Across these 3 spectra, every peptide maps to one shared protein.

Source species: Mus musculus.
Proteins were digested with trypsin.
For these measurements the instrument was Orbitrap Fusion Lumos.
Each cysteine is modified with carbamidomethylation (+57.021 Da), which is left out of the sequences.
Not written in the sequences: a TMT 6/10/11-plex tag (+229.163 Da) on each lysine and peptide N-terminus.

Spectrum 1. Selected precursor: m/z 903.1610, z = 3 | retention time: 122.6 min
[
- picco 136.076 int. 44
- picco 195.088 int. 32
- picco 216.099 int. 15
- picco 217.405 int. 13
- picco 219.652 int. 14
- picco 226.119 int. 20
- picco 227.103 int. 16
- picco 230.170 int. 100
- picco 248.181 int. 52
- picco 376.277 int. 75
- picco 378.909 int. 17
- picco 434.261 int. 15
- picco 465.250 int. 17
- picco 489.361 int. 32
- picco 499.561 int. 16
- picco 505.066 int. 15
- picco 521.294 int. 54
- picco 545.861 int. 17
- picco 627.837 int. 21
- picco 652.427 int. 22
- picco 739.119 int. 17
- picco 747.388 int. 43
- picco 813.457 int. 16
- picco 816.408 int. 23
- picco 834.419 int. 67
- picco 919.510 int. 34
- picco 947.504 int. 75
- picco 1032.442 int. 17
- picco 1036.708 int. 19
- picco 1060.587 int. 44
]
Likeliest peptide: GFSPESLIHGIAESQLCYIK
Confidence: 0.99
Alternatives: none in contention
What each peak is: 230.170 [whole tag] | 376.277 [y1] | 947.504 [b7] | 834.419 [b6] | 521.294 [b3] | 1060.587 [b8] | 136.076 [Imm-Y] | 747.388 [b5] | 919.510 [a7] | 489.361 [y2] | 195.088 [internal-HG] | 816.408 [b6-H2O] | 652.427 [y3] | 627.837 [b10++] | 227.103 [internal-PE] | 216.099 [internal-SQ] | 434.261 [b2]

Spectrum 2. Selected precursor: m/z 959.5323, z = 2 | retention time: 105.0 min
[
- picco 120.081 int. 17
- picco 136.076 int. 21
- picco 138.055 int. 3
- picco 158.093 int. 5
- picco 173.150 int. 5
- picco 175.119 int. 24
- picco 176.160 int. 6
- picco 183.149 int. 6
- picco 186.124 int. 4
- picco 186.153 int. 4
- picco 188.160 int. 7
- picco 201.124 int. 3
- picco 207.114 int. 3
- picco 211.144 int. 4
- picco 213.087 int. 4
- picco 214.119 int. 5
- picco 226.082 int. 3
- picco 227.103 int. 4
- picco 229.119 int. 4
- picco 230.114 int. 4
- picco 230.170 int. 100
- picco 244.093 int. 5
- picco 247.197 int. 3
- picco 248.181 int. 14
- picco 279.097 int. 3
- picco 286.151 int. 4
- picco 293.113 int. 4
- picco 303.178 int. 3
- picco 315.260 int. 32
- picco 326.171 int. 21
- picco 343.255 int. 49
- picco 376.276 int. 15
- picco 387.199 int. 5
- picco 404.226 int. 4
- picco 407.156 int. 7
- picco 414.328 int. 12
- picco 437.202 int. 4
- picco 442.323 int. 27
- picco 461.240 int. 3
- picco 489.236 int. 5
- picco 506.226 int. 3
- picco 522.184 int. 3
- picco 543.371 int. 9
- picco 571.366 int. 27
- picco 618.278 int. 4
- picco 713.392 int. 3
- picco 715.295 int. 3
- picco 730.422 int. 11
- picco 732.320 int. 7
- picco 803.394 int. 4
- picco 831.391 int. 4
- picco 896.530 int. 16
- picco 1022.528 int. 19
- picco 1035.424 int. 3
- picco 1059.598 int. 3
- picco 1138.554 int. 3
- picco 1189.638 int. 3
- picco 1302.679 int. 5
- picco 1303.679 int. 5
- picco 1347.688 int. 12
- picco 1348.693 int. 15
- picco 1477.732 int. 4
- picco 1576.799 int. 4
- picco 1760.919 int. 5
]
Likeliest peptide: LVEPLDYENVITQR
Confidence: 0.99
Alternatives: none in contention
What each peak is: 230.170 [whole tag] | 343.255 [b1] | 315.260 [a1] | 442.323 [b2] | 571.366 [b3] | 175.119 [y1] | 136.076 [Imm-Y] | 326.171 [internal-VEP] | 1022.528 [y8] | 896.530 [b6] | 1348.693 [y11 iso1] | 414.328 [a2] | 1347.688 [y11] | 730.422 [y6] | 543.371 [a3] | 732.320 [internal-PLDYEN] | 407.156 [internal-YEN] | 183.149 [internal-PL-CO] | 1303.679 [b9 iso1] | 489.236 [internal-PLDY] | 158.093 [y1-NH3] | 214.119 [internal-NV] | 387.199 [y3-NH3] | 1302.679 [b9] | 244.093 [internal-EN] | 618.278 [internal-PLDYE] | 404.226 [y3] | 230.114 [internal-TQ] | 286.151 [y2-NH3] | 227.103 [internal-EP] | 211.144 [internal-PL] | 186.124 [internal-NV-CO] | 293.113 [internal-YE] | 229.119 [internal-VE] | 506.226 [internal-YENV] | 279.097 [internal-DY] | 226.082 [internal-EN-H2O] | 713.392 [y6-NH3] | 1059.598 [b7] | 303.178 [y2] | 522.184 [internal-DYEN] | 201.124 [internal-VE-CO]

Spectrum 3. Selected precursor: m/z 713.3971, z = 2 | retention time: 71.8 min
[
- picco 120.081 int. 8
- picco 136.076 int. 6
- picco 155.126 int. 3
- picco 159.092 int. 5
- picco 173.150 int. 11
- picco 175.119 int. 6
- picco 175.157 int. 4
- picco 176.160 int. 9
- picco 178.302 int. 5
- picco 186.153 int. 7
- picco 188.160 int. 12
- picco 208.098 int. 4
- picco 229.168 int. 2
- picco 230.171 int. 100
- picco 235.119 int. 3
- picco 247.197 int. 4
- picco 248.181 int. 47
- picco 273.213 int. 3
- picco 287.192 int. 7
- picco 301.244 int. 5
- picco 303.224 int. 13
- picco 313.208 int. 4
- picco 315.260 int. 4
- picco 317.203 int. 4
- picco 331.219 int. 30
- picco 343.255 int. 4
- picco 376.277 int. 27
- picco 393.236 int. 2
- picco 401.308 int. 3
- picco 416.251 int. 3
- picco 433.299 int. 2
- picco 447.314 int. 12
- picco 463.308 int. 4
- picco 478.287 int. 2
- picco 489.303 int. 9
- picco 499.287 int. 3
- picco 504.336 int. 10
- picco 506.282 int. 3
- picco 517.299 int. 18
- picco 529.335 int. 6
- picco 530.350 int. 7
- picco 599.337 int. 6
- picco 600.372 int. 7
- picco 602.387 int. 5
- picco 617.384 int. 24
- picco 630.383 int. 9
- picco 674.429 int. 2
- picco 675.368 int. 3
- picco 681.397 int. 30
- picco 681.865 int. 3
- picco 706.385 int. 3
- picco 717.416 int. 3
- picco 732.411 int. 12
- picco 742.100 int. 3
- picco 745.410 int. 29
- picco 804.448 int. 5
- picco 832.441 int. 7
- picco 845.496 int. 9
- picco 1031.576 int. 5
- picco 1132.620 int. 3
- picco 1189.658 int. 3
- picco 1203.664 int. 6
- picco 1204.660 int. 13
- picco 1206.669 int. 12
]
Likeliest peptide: TWLDSM(ox)AK
Confidence: 0.99
Alternatives: none in contention
What each peak is: 230.171 [whole tag] | 681.397 [parent-CH4SO++] | 331.219 [b1] | 745.410 [b4] | 376.277 [y1] | 617.384 [y4-CH4SO] | 517.299 [b2] | 303.224 [a1] | 732.411 [y5-CH4SO] | 447.314 [y2] | 845.496 [y6-CH4SO] | 630.383 [b3] | 489.303 [a2] | 530.350 [y3-CH4SO] | 832.441 [b5] | 804.448 [a5] | 602.387 [a3] | 159.092 [Imm-W] | 1031.576 [y7-CH4SO] | 717.416 [a4] | 499.287 [b2-H2O]

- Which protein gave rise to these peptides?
  Dedicator of cytokinesis protein 11 (Dock11, A2AF47).